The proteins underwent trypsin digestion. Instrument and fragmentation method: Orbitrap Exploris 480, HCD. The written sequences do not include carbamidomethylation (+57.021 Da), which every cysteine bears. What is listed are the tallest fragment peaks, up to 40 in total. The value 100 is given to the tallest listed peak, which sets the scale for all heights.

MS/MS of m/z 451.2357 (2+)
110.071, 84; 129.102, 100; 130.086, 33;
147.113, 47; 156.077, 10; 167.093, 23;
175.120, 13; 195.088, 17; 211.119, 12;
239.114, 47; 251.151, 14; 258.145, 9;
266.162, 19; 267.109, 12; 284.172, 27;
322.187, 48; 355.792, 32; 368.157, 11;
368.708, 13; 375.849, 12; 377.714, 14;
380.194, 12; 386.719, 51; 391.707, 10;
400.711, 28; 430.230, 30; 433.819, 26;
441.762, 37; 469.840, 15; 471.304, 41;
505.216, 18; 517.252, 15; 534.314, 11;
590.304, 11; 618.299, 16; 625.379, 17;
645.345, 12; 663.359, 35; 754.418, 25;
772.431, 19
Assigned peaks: {"147.113": "y1+ +K", "284.172": "y2+ +H", "534.314": "y4+ +HL", "663.359": "y5+ +E", "400.711": "y6++ +H", "239.114": "b2+ +TH", "368.157": "b3+ +E", "505.216": "b4+ +H", "618.299": "b5+ +L", "129.102": "y1-H2O+", "130.086": "y1-NH3+", "266.162": "y2-H2O+", "645.345": "y5-H2O+", "391.707": "y6-H2O++", "211.119": "a2+", "590.304": "a5+", "380.194": "EHL internal", "517.252": "HEHL internal", "110.071": "immonium H"}
Leading candidate: THEHLHK
Assignment confidence: 0.99
Matched intensity: 53%; Bond coverage: 6 of 6; Measured neutral mass: 900.457 Da; Order not shown by the fragments: none